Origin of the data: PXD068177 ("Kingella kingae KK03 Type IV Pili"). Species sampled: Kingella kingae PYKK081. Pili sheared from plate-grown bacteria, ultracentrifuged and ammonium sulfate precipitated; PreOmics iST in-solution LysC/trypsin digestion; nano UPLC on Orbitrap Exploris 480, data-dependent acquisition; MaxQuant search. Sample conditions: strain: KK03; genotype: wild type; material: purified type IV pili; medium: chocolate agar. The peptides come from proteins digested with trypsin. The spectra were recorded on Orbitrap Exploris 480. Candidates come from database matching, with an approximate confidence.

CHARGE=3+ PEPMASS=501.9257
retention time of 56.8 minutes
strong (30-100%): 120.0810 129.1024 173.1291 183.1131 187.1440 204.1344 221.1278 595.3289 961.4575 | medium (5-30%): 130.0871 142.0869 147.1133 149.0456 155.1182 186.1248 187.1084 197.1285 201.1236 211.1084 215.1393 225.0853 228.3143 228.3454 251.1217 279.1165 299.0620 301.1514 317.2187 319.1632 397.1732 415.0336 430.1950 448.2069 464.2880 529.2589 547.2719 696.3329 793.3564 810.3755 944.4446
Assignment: SKHDLDNVMFIGK (very strong)
Mods: none | Monoisotopic mass: 1502.7551 Da | Mass error: +0.1 ppm | Share of listed intensity explained: 42% | Cleavages seen: 7 of 12 | Protein: Factor H binding protein-like C-terminal domain-containing protein (NCTC10529_01327, A0AAX2J5H2) | Residues: 334-346 | Protein's organism: Kingella kingae
Peak annotations:
Imm-F: 120.0810
y(1)-18: 129.1024
y(1)-17: 130.0871
y(1): 147.1133
y(2)-18: 186.1248
y(2)-17: 187.1084
y(2): 204.1344
y(3): 317.2187
y(4): 464.2880
y(5): 595.3289
b(6): 696.3329
b(7)-17: 793.3564
b(7): 810.3755